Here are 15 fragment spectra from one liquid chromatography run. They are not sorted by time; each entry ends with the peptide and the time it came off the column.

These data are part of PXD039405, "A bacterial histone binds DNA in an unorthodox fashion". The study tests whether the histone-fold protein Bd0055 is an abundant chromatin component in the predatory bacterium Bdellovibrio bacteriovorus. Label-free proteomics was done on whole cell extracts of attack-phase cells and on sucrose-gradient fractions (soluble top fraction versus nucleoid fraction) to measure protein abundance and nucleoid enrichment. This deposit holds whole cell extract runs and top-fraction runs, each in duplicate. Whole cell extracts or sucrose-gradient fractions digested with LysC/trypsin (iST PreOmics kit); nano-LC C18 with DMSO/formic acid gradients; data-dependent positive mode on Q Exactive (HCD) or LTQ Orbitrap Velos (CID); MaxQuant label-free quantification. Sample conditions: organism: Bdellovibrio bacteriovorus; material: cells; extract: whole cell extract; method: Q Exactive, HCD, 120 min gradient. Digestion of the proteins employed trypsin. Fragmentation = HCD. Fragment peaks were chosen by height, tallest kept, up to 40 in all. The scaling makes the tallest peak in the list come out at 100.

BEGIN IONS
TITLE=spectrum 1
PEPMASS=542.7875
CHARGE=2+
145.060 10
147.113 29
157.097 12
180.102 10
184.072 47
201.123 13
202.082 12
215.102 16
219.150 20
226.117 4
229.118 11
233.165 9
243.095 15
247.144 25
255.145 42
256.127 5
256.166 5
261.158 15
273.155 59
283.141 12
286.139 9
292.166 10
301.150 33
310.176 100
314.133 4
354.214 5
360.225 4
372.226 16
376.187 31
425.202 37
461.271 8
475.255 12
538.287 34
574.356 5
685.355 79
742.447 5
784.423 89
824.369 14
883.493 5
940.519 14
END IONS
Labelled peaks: {"b2": 145.060, "y1": 147.113, "internal GV": 157.097, "b3-H2O": 184.072, "internal LD-CO": 201.123, "b3": 202.082, "internal VF-CO": 219.150, "internal LD": 229.118, "internal FL-CO": 233.165, "internal VF": 247.144, "internal GVV": 256.166, "internal FL": 261.158, "a4": 273.155, "b4-H2O": 283.141, "y2-H2O": 292.166, "b4": 301.150, "y2": 310.176, "internal VFL": 360.225, "internal FLD": 376.187, "y3": 425.202, "internal VFLD": 475.255, "y4": 538.287, "y5": 685.355, "y6": 784.423, "y7": 883.493, "y8": 940.519}
Peptide call: GSGVVFLDYK 99%
Recorded at 101.2 min

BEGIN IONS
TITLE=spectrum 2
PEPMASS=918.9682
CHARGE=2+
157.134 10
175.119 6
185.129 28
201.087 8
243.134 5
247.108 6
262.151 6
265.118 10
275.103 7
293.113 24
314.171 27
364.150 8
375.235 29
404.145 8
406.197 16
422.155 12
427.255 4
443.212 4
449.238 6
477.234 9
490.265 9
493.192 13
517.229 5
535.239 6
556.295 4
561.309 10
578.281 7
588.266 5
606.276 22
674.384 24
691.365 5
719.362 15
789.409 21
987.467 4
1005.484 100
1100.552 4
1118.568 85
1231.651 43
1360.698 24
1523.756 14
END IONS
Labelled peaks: {"a2": 157.134, "y1": 175.119, "b2": 185.129, "internal AE": 201.087, "internal EI": 243.134, "y2": 262.151, "internal EY-CO": 265.118, "internal EY-H2O": 275.103, "internal EY": 293.113, "b3": 314.171, "internal AEY": 364.150, "y3": 375.235, "internal EYE-H2O": 404.145, "internal YEI": 406.197, "internal EYE": 422.155, "a4": 449.238, "b4": 477.234, "y4": 490.265, "internal AEYE": 493.192, "internal EYEI": 535.239, "a5": 578.281, "b5-H2O": 588.266, "b5": 606.276, "y6": 674.384, "a6": 691.365, "b6": 719.362, "y7": 789.409, "y9-H2O": 987.467, "y9": 1005.484, "y10-H2O": 1100.552, "y10": 1118.568, "y11": 1231.651, "y12": 1360.698, "y13": 1523.756}
Peptide call: LAEYEIISEDIADLSR 99%
Recorded at 133.8 min

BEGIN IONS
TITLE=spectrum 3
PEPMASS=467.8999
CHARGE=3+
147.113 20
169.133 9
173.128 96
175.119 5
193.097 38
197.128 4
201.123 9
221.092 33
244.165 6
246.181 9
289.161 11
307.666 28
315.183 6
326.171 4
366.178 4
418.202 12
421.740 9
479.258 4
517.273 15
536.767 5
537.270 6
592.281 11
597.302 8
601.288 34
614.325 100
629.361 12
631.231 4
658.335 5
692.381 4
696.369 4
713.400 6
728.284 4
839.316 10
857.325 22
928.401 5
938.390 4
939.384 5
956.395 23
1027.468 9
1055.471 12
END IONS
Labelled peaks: {"y1": 147.113, "y3++": 173.128, "b2": 201.123, "y2": 246.181, "internal PEV": 326.171, "y7++": 421.740, "y8++": 479.258, "y9++": 536.767, "y9++ iso1": 537.270, "y10-H2O++": 592.281, "y10++": 601.288, "b8": 928.401}
Peptide call: SIEDDDRPEVVK 99%
Recorded at 53.5 min

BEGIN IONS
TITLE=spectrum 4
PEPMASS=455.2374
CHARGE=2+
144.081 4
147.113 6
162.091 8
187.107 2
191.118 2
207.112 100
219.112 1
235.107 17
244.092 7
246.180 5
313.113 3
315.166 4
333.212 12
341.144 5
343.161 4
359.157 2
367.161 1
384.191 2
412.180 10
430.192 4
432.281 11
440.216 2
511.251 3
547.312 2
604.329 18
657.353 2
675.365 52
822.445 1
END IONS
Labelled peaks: {"y1": 147.113, "internal VS": 187.107, "internal FA-CO": 191.118, "a2": 207.112, "internal FA": 219.112, "b2": 235.107, "internal AGD": 244.092, "y2": 246.180, "y3": 333.212, "internal AGDV": 343.161, "internal GDVS": 359.157, "y4": 432.281, "y5": 547.312, "y6": 604.329, "y7-H2O": 657.353, "y7": 675.365}
Peptide call: SFAGDVSVK 99%
Recorded at 60.5 min

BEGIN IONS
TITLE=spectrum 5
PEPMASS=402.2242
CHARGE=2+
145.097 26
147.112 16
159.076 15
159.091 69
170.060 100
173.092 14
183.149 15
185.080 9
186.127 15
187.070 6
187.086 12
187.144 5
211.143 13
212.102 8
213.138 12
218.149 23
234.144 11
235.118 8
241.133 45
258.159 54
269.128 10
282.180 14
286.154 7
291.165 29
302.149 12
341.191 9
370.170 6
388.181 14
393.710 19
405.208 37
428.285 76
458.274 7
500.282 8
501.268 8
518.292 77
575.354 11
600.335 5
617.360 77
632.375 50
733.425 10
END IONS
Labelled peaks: {"y1": 147.112, "W immonium": 159.091, "y2": 234.144, "a2": 258.159, "b2": 286.154, "y3": 291.165, "y4-NH3": 388.181, "precursor-NH3++": 393.710, "y4": 405.208, "y5-H2O": 500.282, "y5-NH3": 501.268, "y5": 518.292, "y6-NH3": 600.335, "y6": 617.360}
Peptide call: WVLNGSK 99%
Recorded at 62.5 min

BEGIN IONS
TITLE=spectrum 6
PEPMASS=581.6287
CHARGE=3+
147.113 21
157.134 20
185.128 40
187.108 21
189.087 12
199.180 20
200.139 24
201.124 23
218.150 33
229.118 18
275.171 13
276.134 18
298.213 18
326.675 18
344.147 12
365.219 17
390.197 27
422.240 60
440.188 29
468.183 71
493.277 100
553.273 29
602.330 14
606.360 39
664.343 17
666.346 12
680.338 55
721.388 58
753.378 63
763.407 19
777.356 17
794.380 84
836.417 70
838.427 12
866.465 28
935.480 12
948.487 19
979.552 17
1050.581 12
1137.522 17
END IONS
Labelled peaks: {"y1": 147.113, "a2": 189.087, "y2-H2O": 200.139, "y2-NH3": 201.124, "y2": 218.150, "internal ID": 229.118, "internal AGF": 276.134, "internal IDD": 344.147, "y3": 365.219, "y4": 422.240, "a4": 440.188, "b4": 468.183, "y5": 493.277, "y6": 606.360, "b6": 680.338, "y7": 721.388, "b7-NH3": 777.356, "b7": 794.380, "y8": 836.417, "b10": 1137.522}
Peptide call: SENHIVNIDDLAGFAK 99%
Looks chimeric with: IALISYIDGAK/2 at m/z 582.34, with b2 185.128, y3 275.171, b3 298.213, y4 390.197, y6 666.346, y7 753.378, y8 866.465, y9 979.552, y10 1050.581
Recorded at 111.2 min

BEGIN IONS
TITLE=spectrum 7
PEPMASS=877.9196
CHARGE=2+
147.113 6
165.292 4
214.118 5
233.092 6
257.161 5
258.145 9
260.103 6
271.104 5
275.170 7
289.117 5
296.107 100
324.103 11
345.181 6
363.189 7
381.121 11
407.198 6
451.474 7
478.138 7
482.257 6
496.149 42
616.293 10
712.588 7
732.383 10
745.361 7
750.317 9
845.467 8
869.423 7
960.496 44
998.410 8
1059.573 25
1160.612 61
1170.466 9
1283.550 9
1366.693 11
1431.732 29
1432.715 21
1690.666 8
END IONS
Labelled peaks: {"y1": 147.113, "y2-H2O": 257.161, "y2-NH3": 258.145, "y2": 275.170, "a2": 296.107, "b2": 324.103, "b3": 381.121, "b4-H2O": 478.138, "b4": 496.149, "y6": 732.383, "y7": 845.467, "y8": 960.496, "y9": 1059.573, "y10": 1160.612, "y13": 1431.732}
Peptide call: C(cam)YGDVTVDLTEQVQK 99%
Recorded at 102.3 min

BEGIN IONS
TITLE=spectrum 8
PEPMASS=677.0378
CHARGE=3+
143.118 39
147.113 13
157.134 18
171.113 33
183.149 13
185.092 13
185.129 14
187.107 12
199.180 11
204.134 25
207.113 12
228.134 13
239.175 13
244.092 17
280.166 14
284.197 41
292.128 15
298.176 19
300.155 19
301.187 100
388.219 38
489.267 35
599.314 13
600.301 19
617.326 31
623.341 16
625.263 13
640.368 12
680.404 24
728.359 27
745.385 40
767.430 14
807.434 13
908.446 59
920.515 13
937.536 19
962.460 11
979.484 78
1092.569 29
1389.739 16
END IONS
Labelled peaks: {"a2": 143.118, "y1": 147.113, "internal IA-CO": 157.134, "b2": 171.113, "internal PS": 185.092, "internal IA": 185.129, "y2-NH3": 187.107, "y2": 204.134, "internal LN": 228.134, "internal NE": 244.092, "internal PSL-H2O": 280.166, "b3": 284.197, "internal YQ": 292.128, "internal PSL": 298.176, "y3": 301.187, "y4": 388.219, "y5": 489.267, "y6-H2O": 599.314, "y6-NH3": 600.301, "y6": 617.326, "b6-NH3": 623.341, "b6": 640.368, "y7-NH3": 728.359, "y7": 745.385, "y8": 908.446, "b9-NH3": 920.515, "b9": 937.536, "y9-NH3": 962.460, "y9": 979.484, "y10": 1092.569, "y13": 1389.739}
Peptide call: GIILNEPSLIAYQQTSPGK 99%
Recorded at 120.2 min

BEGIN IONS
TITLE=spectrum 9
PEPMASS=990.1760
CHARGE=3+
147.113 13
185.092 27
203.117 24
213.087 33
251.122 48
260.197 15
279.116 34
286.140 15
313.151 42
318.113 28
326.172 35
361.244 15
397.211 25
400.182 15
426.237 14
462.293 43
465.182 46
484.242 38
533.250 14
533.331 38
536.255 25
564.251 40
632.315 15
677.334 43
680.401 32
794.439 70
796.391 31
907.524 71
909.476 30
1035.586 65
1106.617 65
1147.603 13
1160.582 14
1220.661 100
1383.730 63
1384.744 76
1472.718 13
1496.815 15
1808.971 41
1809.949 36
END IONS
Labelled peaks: {"y1": 147.113, "internal SP": 185.092, "internal PD": 213.087, "a2": 251.122, "y2": 260.197, "b2": 279.116, "internal ADV": 286.140, "internal PSQ": 313.151, "internal MAD": 318.113, "internal LPD": 326.172, "y3": 361.244, "internal PDLA": 397.211, "internal SPSQ": 400.182, "internal PSQL": 426.237, "y4": 462.293, "b4": 465.182, "internal PDLAS": 484.242, "y5": 533.331, "a5": 536.255, "b5": 564.251, "b6": 677.334, "y6": 680.401, "y7": 794.439, "y8": 907.524, "y9": 1035.586, "y10": 1106.617, "b11": 1160.582, "y11": 1220.661, "y12": 1383.730, "y12 iso1": 1384.744, "b14": 1472.718, "y13": 1496.815, "y16": 1808.971}
Peptide call: FMADVLPDLASPSQLYNAQLNFATTLK 99%
Recorded at 139.6 min

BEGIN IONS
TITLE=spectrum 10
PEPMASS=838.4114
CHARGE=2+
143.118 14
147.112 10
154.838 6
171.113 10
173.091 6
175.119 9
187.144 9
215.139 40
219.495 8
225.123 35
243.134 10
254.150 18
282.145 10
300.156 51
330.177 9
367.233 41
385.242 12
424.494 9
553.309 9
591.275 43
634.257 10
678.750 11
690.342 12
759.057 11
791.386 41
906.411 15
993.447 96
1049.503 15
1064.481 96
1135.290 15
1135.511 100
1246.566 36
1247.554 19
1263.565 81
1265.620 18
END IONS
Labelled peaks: {"internal LG-CO": 143.118, "internal LG": 171.113, "y1": 175.119, "a2": 215.139, "b2-H2O": 225.123, "b2": 243.134, "b3-H2O": 282.145, "b3": 300.156, "y5": 591.275, "y6": 690.342, "y7": 791.386, "y8": 906.411, "y9": 993.447, "y10": 1064.481, "y11": 1135.511, "y12-NH3": 1246.566, "y12": 1263.565}
Peptide call: ELGIQAASDTVGETER 99%
Recorded at 88.6 min

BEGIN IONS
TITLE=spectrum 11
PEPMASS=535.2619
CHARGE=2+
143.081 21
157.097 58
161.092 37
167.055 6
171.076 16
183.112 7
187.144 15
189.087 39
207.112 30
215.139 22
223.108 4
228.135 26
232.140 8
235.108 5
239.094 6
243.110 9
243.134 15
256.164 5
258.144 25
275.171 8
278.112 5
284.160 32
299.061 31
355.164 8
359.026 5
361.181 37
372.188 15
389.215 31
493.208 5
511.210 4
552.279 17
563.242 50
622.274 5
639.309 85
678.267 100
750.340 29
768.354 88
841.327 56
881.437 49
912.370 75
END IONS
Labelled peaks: {"a2": 161.092, "b2-H2O": 171.076, "internal TI-CO": 187.144, "b2": 189.087, "internal TI": 215.139, "internal NQ": 243.110, "internal IE": 243.134, "y2-NH3": 258.144, "y2": 275.171, "internal YN": 278.112, "b3-H2O": 284.160, "y3-NH3": 372.188, "y3": 389.215, "internal SYNQ": 493.208, "y4": 552.279, "y5": 639.309, "y6-H2O": 750.340, "y6": 768.354, "y7": 881.437}
Peptide call: STIESYNQK 99%
Looks chimeric with: GVAYDSDEGR/2 at m/z 534.73, with b2 157.097, b3 228.135, y2 232.140, y3 361.181, y5 563.242, y6 678.267, y7 841.327, y8 912.370
Recorded at 42.3 min

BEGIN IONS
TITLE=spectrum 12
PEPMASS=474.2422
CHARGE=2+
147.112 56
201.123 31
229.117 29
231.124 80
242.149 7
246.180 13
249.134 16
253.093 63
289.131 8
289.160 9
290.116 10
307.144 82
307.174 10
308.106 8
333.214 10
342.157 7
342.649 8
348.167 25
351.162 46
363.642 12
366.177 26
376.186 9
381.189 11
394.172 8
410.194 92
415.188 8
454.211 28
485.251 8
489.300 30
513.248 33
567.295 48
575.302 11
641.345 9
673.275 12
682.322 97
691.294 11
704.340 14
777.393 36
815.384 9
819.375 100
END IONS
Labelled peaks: {"y1": 147.112, "internal DL-CO": 201.123, "internal DL": 229.117, "b2-NH3": 249.134, "internal HD": 253.093, "y2-H2O": 289.131, "y2-NH3": 290.116, "y2": 307.144, "internal FC(cam)": 308.106, "internal HDL": 366.177, "internal DLF": 376.186, "b3": 381.189, "y6++": 410.194, "y3": 454.211, "internal HDLF": 513.248, "y4": 567.295, "b5": 641.345, "y5": 682.322, "y6": 819.375}
Peptide call: KHDLFC(cam)K 99%
Recorded at 37.1 min

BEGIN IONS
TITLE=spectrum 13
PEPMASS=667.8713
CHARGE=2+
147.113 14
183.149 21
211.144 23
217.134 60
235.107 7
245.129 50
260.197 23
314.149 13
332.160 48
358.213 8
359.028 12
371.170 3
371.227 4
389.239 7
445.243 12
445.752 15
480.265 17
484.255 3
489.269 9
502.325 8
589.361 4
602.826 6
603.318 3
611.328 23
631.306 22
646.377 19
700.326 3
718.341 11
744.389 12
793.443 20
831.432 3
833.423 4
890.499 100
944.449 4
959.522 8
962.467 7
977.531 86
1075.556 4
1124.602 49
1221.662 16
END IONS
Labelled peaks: {"y1": 147.113, "a2": 183.149, "b2": 211.144, "internal PF-CO": 217.134, "internal FS": 235.107, "internal PF": 245.129, "y2": 260.197, "internal PFS-H2O": 314.149, "internal PFS": 332.160, "b3": 358.213, "y3-H2O": 371.227, "y3": 389.239, "b4": 445.243, "y8++": 445.752, "y9-H2O++": 480.265, "y9++": 489.269, "y4": 502.325, "y5": 589.361, "y11-NH3++": 602.826, "y11++": 611.328, "internal PFGSLE": 631.306, "y6": 646.377, "y7": 793.443, "b8": 833.423, "y8": 890.499, "y9-H2O": 959.522, "y9": 977.531, "b10": 1075.556, "y10": 1124.602, "y11": 1221.662}
Peptide call: IPFSPFGSLEIK 99%
Recorded at 127.7 min

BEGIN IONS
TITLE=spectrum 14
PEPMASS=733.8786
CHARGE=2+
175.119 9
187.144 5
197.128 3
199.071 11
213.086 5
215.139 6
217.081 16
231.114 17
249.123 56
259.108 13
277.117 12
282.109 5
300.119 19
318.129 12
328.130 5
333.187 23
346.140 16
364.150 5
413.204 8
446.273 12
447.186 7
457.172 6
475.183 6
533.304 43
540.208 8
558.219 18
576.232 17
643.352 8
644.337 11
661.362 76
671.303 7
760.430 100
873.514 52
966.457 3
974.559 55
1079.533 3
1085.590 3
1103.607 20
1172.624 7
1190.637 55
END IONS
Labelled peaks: {"y1": 175.119, "internal TL-CO": 187.144, "internal TL-H2O": 197.128, "internal SE-H2O": 199.071, "internal TL": 215.139, "internal SE": 217.081, "a2": 249.123, "b2-H2O": 259.108, "b2": 277.117, "internal SET-H2O": 300.119, "internal SET": 318.129, "y3": 333.187, "b3-H2O": 346.140, "b3": 364.150, "y4": 446.273, "b4-H2O": 475.183, "y5": 533.304, "b5-H2O": 576.232, "y6-H2O": 643.352, "y6-NH3": 644.337, "y6": 661.362, "y7": 760.430, "y8": 873.514, "y9": 974.559, "y10-H2O": 1085.590, "y10": 1103.607, "y11-H2O": 1172.624, "y11": 1190.637}
Peptide call: EFSETLVQSLGTR 99%
Recorded at 110.9 min

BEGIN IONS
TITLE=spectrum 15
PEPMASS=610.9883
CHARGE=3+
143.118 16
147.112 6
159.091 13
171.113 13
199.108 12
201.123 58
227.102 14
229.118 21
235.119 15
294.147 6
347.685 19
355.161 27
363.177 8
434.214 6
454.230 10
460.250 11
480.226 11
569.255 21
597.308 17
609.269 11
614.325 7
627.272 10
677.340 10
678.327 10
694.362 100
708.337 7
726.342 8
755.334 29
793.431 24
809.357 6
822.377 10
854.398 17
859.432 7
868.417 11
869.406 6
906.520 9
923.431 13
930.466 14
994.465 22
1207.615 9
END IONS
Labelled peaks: {"a2": 143.118, "y1": 147.112, "W immonium": 159.091, "b2": 171.113, "y6++": 347.685, "internal PEQ": 355.161, "internal PHQ": 363.177, "internal PHQA": 434.214, "internal PEQV": 454.230, "y4": 460.250, "internal PEQVD": 569.255, "y5": 597.308, "y6-NH3": 677.340, "y6": 694.362, "internal PEQVDW": 755.334, "y7": 793.431, "y8": 906.520, "y10": 1207.615}
Peptide call: VAPEQVDWIVPHQANK 99%
Recorded at 90.3 min